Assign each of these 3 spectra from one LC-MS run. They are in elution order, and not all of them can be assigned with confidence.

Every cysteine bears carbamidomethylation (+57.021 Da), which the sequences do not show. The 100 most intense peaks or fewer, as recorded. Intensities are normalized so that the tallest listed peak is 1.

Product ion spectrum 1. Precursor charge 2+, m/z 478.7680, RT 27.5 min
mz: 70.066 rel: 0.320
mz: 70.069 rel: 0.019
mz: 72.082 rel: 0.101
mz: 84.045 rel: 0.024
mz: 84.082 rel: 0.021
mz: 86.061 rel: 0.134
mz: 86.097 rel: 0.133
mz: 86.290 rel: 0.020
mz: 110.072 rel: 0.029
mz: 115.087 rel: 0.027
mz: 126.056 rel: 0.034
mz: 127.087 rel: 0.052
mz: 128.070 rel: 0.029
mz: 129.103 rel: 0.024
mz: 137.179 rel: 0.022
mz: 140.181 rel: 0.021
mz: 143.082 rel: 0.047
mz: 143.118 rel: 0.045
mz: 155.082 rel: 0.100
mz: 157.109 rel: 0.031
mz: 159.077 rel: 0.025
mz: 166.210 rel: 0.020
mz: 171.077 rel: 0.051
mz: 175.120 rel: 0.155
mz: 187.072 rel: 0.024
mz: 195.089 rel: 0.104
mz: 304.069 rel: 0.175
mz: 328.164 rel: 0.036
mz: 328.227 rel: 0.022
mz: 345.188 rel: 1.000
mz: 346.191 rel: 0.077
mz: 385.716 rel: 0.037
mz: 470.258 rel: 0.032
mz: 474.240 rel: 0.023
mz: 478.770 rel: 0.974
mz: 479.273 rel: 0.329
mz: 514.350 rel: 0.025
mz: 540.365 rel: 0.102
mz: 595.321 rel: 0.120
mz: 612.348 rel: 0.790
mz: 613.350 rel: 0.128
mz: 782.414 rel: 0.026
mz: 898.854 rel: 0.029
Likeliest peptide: no reliable match

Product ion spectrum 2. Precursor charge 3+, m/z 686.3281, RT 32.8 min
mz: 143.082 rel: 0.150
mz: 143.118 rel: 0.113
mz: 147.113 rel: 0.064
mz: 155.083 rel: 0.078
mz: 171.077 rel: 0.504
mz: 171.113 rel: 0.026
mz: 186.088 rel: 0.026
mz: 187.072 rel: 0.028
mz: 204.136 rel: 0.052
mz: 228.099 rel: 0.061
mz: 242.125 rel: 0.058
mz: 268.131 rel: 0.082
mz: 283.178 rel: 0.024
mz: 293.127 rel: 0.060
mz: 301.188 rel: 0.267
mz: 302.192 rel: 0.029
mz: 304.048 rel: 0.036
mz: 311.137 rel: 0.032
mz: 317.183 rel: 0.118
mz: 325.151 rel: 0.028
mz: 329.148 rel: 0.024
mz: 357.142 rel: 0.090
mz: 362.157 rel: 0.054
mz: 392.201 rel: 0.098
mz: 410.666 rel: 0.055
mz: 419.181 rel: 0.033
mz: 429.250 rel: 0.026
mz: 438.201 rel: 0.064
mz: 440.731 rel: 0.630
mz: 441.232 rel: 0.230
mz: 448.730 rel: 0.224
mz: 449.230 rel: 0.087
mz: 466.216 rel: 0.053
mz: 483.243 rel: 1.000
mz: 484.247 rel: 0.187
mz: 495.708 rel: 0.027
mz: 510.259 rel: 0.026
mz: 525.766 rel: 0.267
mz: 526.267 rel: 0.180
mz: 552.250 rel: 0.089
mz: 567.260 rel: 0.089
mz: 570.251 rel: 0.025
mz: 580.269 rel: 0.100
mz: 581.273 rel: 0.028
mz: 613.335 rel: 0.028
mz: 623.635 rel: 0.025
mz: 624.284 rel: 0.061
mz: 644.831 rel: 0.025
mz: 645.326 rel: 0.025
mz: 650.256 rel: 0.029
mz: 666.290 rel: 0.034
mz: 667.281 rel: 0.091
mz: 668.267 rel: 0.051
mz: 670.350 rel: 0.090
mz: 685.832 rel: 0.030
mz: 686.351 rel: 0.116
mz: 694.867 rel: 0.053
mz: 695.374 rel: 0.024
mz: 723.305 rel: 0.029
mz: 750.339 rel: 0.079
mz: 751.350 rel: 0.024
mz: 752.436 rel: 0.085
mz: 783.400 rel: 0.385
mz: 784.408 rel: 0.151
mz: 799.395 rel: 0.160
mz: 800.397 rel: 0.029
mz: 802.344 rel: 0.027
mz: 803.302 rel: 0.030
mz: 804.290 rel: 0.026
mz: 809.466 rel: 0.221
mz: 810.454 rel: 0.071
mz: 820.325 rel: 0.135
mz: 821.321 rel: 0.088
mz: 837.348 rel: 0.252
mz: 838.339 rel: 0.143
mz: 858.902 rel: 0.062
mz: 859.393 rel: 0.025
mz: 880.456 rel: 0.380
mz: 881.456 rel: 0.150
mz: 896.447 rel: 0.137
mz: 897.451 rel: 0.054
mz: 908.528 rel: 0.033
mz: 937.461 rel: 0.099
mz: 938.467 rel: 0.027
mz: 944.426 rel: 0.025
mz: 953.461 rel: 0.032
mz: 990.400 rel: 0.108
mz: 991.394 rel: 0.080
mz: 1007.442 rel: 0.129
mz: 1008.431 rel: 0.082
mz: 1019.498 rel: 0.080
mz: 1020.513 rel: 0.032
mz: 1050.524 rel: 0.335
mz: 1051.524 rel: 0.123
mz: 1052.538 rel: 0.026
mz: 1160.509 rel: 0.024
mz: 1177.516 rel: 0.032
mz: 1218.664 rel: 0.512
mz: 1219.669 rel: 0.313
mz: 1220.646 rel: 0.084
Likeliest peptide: GLP(ox)GPP(ox)GNNGNP(ox)GPP(ox)GPSGAPGK [0.70]
Fragment ions:
143.118  a2
147.113  y1
171.113  b2
204.136  y2
268.131  internal P(ox)GP
283.178  y3-H2O
301.188  y3
302.192  y3 M+1
325.151  internal GPP(ox)G
392.201  y9²⁺
429.250  y5
438.201  internal P(ox)GPP(ox)G
440.731  y10²⁺
441.232  y10²⁺ M+1
525.766  y12²⁺
526.267  y12²⁺ M+1
613.335  y7
670.350  y8
783.400  y9
784.408  y9 M+1
858.902  y19²⁺
880.456  y10
881.456  y10 M+1
937.461  y11
938.467  y11 M+1
1007.442  b11
1050.524  y12
1051.524  y12 M+1
1160.509  b13-NH3
1177.516  b13

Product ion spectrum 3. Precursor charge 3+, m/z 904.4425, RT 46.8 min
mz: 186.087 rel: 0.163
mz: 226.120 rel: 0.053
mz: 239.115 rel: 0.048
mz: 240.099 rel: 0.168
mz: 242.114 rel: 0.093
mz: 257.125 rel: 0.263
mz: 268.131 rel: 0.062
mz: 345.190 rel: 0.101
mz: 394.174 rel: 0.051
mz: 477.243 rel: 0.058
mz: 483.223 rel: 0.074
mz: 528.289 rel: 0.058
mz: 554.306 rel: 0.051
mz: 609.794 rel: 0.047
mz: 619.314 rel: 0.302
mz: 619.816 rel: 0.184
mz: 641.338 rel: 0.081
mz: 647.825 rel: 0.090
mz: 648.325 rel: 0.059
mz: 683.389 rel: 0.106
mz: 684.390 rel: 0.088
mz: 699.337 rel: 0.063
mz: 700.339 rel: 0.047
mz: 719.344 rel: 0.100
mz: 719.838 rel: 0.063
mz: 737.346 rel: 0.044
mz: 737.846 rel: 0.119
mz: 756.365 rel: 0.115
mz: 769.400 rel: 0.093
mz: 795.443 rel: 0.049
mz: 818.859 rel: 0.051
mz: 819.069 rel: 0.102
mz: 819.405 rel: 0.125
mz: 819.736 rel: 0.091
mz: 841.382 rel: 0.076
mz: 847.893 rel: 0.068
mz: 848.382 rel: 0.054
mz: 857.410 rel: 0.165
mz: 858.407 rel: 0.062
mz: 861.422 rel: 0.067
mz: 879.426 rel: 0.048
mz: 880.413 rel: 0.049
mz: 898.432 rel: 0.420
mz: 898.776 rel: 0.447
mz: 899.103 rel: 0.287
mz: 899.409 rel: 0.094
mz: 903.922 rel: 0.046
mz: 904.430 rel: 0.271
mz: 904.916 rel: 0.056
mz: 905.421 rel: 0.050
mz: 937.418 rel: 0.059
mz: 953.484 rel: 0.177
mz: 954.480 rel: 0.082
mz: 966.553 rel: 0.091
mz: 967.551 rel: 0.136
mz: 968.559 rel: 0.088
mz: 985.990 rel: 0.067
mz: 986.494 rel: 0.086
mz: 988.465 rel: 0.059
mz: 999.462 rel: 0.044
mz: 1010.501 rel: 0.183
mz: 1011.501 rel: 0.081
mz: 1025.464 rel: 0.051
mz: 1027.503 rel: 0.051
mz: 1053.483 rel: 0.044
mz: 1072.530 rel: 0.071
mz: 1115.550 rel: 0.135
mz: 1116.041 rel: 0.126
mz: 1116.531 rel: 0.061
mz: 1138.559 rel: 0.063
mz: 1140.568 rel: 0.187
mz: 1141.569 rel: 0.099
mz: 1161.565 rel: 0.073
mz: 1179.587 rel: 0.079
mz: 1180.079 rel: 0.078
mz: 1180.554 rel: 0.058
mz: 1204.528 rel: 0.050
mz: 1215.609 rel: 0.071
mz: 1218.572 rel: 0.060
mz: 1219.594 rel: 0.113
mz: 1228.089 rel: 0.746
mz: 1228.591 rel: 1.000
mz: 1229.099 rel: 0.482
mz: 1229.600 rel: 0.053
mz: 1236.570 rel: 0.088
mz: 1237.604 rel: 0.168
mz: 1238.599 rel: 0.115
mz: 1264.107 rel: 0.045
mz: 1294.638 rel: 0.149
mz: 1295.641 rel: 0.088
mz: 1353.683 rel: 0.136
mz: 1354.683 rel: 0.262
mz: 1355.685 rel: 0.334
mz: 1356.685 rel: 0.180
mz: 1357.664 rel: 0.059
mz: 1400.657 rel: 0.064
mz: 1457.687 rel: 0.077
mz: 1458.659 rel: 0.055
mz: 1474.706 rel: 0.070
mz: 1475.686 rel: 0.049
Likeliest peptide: QGAPGASGDRGPP(ox)GPVGPP(ox)GLTGPAGEP(ox)GR [0.35]
Fragment ions:
186.087  b2
226.120  internal GAP
239.115  b3-H2O
240.099  b3-NH3
257.125  b3
268.131  internal GPP(ox)
345.190  y3
394.174  b5-NH3
477.243  y10-NH3²⁺
619.314  y13²⁺
619.816  y13²⁺ M+1
647.825  y14²⁺
648.325  y14²⁺ M+1
699.337  y7
700.339  y7 M+1
737.846  b17²⁺
756.365  y8
819.069  y27³⁺
819.405  y27³⁺ M+1
819.736  y27³⁺ M+2
857.410  y9
858.407  y9 M+1
898.432  p-H2O³⁺
937.418  b11-NH3
953.484  y10-NH3
954.480  y10-NH3 M+1
985.990  y21²⁺
986.494  y21²⁺ M+1
1010.501  y11-NH3
1011.501  y11-NH3 M+1
1027.503  y11
1115.550  y24²⁺
1140.568  y12
1141.569  y12 M+1
1179.587  y26²⁺
1180.079  y26²⁺ M+1
1204.528  b14-NH3
1219.594  y13-H2O
1228.089  y27²⁺
1228.591  y27²⁺ M+1
1229.099  y27²⁺ M+2
1229.600  y27²⁺ M+3
1237.604  y13
1238.599  y13 M+1
1294.638  y14
1295.641  y14 M+1
1400.657  b16-NH3
1457.687  b17-NH3
1474.706  b17

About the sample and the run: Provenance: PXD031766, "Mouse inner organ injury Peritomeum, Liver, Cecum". Sampled organism(s): Mus musculus. The study asks how internal organs heal injuries, tracing preexisting extracellular matrix labeled with NHS-biotin (EZ-LINK) on the mesothelial surface of peritoneum, liver and cecum. Twenty-four hours after injury at a site distant from the label, labeled matrix from the original patch and from the wound was pulled down and analysed by proteomics to compare organ-specific matrix composition. NHS-EZ-LINK biotin-labeled matrix pulled down with streptavidin; FASP digestion with Lys-C and trypsin; nano-LC C18 (HSS T3, 105 min gradient) on Q Exactive HF, data-dependent top 10, label-free quantification. Conditions of this sample: strain: C57BL/6J; genotype: wild type; material: peritoneum; site: original labeled patch; treatment: surface matrix labeling with NHS-biotin and distant injury; time: 24 hours post injury; extract: streptavidin pulldown of biotin-labeled matrix. Proteins were proteolysed with trypsin. Peptides were fragmented with HCD and the spectra were recorded on Q Exactive HF.